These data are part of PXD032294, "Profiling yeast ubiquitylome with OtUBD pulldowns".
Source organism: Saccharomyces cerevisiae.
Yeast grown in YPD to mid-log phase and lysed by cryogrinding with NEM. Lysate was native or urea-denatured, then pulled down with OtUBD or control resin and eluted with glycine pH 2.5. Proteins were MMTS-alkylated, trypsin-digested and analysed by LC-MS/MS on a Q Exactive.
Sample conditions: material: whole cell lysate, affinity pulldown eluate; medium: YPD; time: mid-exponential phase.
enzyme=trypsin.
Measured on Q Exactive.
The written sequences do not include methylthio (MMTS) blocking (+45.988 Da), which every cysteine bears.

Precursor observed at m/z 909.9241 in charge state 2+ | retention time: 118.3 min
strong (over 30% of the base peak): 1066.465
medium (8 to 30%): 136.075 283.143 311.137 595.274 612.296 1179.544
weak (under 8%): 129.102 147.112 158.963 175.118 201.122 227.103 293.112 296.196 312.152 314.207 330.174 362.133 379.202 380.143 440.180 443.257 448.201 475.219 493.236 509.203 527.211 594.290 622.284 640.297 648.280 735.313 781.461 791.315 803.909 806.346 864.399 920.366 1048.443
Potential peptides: {"FYESLIPYASNEEEK": "confident"}
PTMs: none; Calculated mass: 1817.8360 Da; Share of listed intensity explained: 78%; Cleavages seen: 9 of 14; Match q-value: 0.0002; From protein: Sulfite reductase [NADPH] flavoprotein component (MET10, P39692); Organism: Saccharomyces cerevisiae; Neutral mass: 1817.834 Da; Order taken from the database: F1-Y2, P7-Y8, N11-E14
What each peak is:
| m/z | ion |
|---|---|
| 129.10 | y1-H2O |
| 136.08 | Imm-Y |
| 147.11 | y1 |
| 201.12 | int SL |
| 283.14 | a2 |
| 293.11 | int YE |
| 296.20 | int SLI-H2O |
| 311.14 | b2 |
| 314.21 | int SLI |
| 362.13 | int YES-H2O |
| 380.14 | int YES |
| 440.18 | b3 |
| 509.20 | b4-H2O |
| 527.21 | b4 |
| 612.30 | a5 |
| 622.28 | b5-H2O |
| 640.30 | b5 |
| 648.28 | y5 |
| 735.31 | y6 |
| 806.35 | y7 |
| 1066.47 | y9 |
| 1179.54 | y10 |